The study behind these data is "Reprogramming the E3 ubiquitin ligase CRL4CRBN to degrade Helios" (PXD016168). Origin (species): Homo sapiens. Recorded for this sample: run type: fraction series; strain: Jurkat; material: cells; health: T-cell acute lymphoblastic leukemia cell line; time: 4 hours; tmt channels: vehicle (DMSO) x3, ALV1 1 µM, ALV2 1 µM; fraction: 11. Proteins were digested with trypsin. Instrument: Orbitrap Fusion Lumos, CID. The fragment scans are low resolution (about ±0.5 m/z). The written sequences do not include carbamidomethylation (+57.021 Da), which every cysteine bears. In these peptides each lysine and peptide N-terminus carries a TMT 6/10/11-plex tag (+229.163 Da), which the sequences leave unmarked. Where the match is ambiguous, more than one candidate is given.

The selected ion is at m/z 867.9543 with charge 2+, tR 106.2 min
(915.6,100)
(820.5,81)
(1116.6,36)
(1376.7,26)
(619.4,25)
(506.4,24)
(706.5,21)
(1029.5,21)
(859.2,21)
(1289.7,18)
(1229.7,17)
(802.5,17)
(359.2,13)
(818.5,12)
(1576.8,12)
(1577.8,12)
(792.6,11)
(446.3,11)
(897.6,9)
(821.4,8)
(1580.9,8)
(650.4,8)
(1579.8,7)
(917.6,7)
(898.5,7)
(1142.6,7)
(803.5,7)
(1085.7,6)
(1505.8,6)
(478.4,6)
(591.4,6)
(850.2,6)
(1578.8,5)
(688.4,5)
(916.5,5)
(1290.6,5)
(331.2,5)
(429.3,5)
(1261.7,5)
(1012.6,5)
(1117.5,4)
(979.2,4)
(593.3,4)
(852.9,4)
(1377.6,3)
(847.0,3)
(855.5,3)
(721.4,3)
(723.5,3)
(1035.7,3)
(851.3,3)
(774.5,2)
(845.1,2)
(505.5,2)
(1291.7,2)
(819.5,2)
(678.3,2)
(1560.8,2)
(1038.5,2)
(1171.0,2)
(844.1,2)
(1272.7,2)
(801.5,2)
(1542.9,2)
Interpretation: EFLSNPPAGFPSSR
ID confidence: confident, 99%
Modified residues: only the fixed ones | Formula: C76[13C]4H120N19[15N]O23 | Calculated monoisotopic mass: 1733.8940 Da | Bonds covered: 11 of 13 | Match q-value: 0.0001 | Order not fixed by the main ion series: P11-S13
Fragment matches: b1 359.2; y4-NH3 429.3; y4 446.3; a2 478.4; b2 506.4; a3 591.4; y5 593.3; b3 619.4; y6 650.4; b4-H2O 688.4; b4 706.5; y7 721.4; a5 792.6; y8-NH3 801.5; b5-H2O 802.5; y8 818.5; y8 isotope 819.5; b5 820.5; b5 isotope 821.4; p-H2O(2+) 859.2; y9-H2O 897.6; y9 915.6; y9 isotope 916.5; b6 917.6; y10-NH3 1012.6; y10 1029.5; b8 1085.7; y11 1116.6; y11 isotope 1117.5; b9 1142.6; y12 1229.7; a10 1261.7; b10-NH3 1272.7; b10 1289.7; b10 isotope 1290.6; y13 1376.7; y13 isotope 1377.6; b13-H2O 1542.9; b13 1560.8